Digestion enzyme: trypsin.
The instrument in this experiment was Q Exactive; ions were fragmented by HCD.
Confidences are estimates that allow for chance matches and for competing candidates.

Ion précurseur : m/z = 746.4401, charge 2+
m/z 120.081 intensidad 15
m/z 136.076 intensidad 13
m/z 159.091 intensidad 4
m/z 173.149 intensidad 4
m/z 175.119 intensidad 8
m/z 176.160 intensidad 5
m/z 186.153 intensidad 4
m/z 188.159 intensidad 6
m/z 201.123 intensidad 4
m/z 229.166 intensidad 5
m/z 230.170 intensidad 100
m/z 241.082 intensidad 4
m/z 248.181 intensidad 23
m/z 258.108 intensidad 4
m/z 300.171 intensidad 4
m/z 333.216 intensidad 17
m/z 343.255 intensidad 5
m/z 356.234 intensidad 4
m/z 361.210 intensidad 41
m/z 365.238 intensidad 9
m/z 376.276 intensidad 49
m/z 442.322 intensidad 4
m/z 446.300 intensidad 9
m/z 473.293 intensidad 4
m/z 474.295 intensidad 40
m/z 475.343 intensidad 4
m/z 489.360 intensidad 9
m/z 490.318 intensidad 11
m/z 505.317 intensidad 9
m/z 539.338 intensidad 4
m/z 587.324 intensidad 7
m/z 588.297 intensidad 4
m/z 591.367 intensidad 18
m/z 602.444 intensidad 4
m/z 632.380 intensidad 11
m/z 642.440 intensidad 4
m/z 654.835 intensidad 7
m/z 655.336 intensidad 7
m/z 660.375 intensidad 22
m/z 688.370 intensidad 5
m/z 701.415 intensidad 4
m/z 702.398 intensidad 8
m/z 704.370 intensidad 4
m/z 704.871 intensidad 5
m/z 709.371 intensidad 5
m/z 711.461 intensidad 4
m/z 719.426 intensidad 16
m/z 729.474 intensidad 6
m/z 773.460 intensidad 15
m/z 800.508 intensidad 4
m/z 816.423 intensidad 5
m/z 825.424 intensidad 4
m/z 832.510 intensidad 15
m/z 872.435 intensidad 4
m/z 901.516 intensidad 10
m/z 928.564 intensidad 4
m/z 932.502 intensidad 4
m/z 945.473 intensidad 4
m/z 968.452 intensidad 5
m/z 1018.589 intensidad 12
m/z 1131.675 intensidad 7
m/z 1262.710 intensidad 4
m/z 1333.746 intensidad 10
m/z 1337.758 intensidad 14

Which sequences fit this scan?
1. (tmt)-MLWLQTNK(tmt) - 0.99

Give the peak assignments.
376.276 (y1+) | 490.318 (y2+) | 591.367 (y3+) | 719.426 (y4+) | 832.510 (y5+) | 1018.589 (y6+) | 1131.675 (y7+) | 361.210 (b1+) | 474.295 (b2+) | 660.375 (b3+) | 773.460 (b4+) | 901.516 (b5+) | 473.293 (y2-NH3+) | 701.415 (y4-H2O+) | 702.398 (y4-NH3+) | 333.216 (a1+) | 446.300 (a2+) | 632.380 (a3+) | 300.171 (internal LW) | 159.091 (immonium W) | 230.170 (cleaved tag)

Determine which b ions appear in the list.
b1, b2, b3, b4 and b5.

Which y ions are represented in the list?
y1, y2, y3, y4, y5, y6 and y7.